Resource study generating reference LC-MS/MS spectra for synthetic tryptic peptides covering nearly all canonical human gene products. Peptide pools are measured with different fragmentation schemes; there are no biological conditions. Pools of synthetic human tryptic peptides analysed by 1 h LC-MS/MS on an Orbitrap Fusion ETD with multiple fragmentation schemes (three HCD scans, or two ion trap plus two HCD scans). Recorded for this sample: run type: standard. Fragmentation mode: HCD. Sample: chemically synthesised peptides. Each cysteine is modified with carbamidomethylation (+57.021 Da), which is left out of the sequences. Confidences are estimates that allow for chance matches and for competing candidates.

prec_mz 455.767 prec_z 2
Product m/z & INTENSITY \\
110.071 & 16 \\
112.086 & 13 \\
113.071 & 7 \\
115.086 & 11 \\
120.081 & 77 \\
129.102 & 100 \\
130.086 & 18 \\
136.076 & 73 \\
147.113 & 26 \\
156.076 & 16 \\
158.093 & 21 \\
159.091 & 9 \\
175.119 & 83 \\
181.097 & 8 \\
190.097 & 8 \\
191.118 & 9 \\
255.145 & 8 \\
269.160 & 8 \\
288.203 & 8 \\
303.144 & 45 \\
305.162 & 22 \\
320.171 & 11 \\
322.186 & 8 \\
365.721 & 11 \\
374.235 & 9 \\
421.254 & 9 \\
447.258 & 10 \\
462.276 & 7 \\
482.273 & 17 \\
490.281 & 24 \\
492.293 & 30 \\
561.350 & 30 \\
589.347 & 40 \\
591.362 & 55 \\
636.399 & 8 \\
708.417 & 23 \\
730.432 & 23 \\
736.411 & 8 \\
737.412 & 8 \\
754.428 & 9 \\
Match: YRVAVFR (confident)
PTMs: none
Molecular formula: C43H67N13O9
Observed mass: 909.519 Da
Identified fragments:
y1: 175.119
y2: 322.186
y3: 421.254
y4: 492.293
y5: 591.362
y6^2+: 374.235
b2: 320.171
b4: 490.281
b5: 589.347
b6: 736.411
y1-NH3: 158.093
y2-NH3: 305.162
y6-NH3: 730.432
y6-NH3^2+: 365.721
b2-NH3: 303.144
a5: 561.350
a6: 708.417
p-NH3^2+: 447.258
imm R-NH3: 112.086
imm F: 120.081
imm Y: 136.076